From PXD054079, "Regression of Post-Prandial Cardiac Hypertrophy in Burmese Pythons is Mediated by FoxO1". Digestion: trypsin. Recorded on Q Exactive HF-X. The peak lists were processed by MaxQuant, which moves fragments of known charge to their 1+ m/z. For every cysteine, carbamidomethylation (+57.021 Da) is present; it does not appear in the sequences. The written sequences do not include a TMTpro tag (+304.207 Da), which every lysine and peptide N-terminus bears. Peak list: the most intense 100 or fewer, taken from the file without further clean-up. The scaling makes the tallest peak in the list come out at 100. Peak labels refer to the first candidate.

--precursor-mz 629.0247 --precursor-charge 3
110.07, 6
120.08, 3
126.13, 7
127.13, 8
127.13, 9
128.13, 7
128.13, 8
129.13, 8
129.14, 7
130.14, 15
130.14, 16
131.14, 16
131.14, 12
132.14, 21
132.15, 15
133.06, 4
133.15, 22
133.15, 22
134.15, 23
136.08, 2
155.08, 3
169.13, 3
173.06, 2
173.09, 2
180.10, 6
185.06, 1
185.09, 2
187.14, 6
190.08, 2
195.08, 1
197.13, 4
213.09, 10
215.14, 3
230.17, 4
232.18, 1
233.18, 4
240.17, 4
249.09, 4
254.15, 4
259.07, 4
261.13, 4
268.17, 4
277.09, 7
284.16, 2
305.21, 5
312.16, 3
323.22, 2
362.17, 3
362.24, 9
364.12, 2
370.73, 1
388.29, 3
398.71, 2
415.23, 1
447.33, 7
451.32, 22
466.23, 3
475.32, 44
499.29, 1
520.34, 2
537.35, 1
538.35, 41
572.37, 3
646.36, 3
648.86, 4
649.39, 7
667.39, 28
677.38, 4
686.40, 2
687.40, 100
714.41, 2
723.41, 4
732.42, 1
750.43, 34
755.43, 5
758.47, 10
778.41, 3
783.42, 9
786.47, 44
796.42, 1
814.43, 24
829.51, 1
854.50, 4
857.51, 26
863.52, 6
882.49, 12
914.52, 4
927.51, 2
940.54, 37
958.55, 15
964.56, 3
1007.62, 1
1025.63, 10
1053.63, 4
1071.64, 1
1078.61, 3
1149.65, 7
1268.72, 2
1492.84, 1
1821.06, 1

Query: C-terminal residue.
K, lysine.

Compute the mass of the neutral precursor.
Computed: 1884.052 Da. Method: (m/z − 1.00728) × 3.

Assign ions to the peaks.
451.32 → y1 +K
538.35 → y2 +S
667.39 → y3 +E
814.43 → y4 +M[+15.9949]
927.51 → y5 +I
362.24 → b1 +G
475.32 → b2 +L
572.37 → b3 +P
687.40 → b4 +D
786.47 → b5 +V
857.51 → b6 +A
958.55 → b7 +T
1071.64 → b8 +I
520.34 → y2-H2O
649.39 → y3-H2O
750.43 → y4-CH4SO
796.42 → y4-H2O
398.71 → y4-H2O(2+)
863.52 → y5-CH4SO
964.56 → y6-CH4SO
940.54 → b7-H2O
1053.63 → b8-H2O
447.33 → a2
758.47 → a5
829.51 → a6
155.08 → internal AT-H2O
173.09 → internal AT
185.09 → internal PD-CO
187.14 → internal TI-CO
197.13 → internal TI-H2O
213.09 → internal PD
215.14 → internal TI
249.09 → internal M[+15.9949]E-CO
259.07 → internal M[+15.9949]E-H2O
261.13 → internal IM[+15.9949]
277.09 → internal M[+15.9949]E
312.16 → internal PDV
362.17 → internal TIM[+15.9949]
364.12 → internal M[+15.9949]ES
305.21 → tag ion
126.13 → reporter ion
127.13 → reporter ion
127.13 → reporter ion
128.13 → reporter ion
128.13 → reporter ion
129.13 → reporter ion
129.14 → reporter ion
130.14 → reporter ion
130.14 → reporter ion
131.14 → reporter ion
131.14 → reporter ion
132.14 → reporter ion
132.15 → reporter ion
133.15 → reporter ion
133.15 → reporter ion
134.15 → reporter ion

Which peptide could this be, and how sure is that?
GLPDVATIM[+15.9949]ESK
Reliability: high